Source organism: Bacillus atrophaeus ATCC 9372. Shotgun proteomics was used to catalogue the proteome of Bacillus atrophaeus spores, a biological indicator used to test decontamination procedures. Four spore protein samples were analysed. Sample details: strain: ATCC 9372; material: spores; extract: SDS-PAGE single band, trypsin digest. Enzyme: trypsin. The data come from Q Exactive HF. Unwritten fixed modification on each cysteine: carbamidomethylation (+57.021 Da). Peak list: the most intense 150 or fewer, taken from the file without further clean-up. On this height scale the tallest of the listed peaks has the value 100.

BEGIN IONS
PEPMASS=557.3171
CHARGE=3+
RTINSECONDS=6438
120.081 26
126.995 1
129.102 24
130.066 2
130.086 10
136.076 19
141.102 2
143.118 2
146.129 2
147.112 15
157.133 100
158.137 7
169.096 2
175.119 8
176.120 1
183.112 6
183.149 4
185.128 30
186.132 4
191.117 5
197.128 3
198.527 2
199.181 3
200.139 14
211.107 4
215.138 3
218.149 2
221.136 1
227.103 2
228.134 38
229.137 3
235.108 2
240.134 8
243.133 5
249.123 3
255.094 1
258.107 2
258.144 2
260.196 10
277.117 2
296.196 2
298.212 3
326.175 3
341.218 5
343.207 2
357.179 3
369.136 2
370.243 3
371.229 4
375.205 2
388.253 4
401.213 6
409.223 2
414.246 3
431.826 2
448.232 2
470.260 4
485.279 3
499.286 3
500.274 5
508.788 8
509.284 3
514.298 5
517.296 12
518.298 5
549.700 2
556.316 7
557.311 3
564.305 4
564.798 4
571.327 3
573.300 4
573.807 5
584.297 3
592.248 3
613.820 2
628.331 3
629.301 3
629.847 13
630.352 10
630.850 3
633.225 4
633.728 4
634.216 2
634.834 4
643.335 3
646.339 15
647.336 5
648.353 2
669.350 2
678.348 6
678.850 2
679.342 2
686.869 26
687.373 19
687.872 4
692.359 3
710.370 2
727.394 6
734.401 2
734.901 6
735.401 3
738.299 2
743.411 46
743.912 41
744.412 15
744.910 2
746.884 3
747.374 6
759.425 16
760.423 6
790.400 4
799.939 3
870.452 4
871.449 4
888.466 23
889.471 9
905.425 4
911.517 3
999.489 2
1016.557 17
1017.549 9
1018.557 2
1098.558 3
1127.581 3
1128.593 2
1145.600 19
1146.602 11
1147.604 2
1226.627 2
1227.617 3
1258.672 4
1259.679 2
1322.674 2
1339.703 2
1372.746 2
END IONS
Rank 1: AILNIEKELEEQLK (prob. 99%)
Mods: none
Calculated monoisotopic mass: 1668.9298 Da
Precursor mass error: -0.2 ppm
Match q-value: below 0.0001
From protein: UvrABC system protein B (uvrB, A0ABM5M1J6)
Protein positions: 259-272
Species: Bacillus atrophaeus
Measured neutral mass: 1668.929 Da
Annotated peaks:
129.102 y1-H2O
130.086 y1-NH3
147.112 y1
157.133 a2
158.137 a2 iso1
185.128 b2
186.132 b2 iso1
200.139 int(LN-CO)
215.138 int(IE-CO)
228.134 int(LN)
229.137 int(LN) iso1
240.134 int(EK-H2O)
243.133 int(IE)
258.107 int(EQ)
258.144 int(EK)
260.196 y2
298.212 b3
341.218 int(ILN)
357.179 int(NIE)
370.243 y3-H2O
371.229 y3-NH3
388.253 y3
470.260 int(LNIE)
499.286 y4-H2O
500.274 y4-NH3
508.788 y8^2
517.296 y4
518.298 y4 iso1
564.305 y9-H2O^2
564.798 y9-NH3^2
573.300 y9^2
573.807 y9^2 iso1
628.331 y5-H2O
629.847 y10^2
630.352 y10^2 iso1
630.850 y10^2 iso2
646.339 y5
678.348 y11-NH3^2
678.850 y11-NH3^2 iso1
686.869 y11^2
687.373 y11^2 iso1
687.872 y11^2 iso2
734.401 y12-H2O^2
734.901 y12-NH3^2
735.401 y12-NH3^2 iso1
743.411 y12^2
743.912 y12^2 iso1
744.412 y12^2 iso2
744.910 y12^2 iso3
759.425 y6
760.423 y6 iso1
870.452 y7-H2O
871.449 y7-H2O iso1
888.466 y7
889.471 y7 iso1
911.517 b8
1016.557 y8
1127.581 y9-H2O
1128.593 y9-H2O iso1
1145.600 y9
1146.602 y9 iso1
1147.604 y9 iso2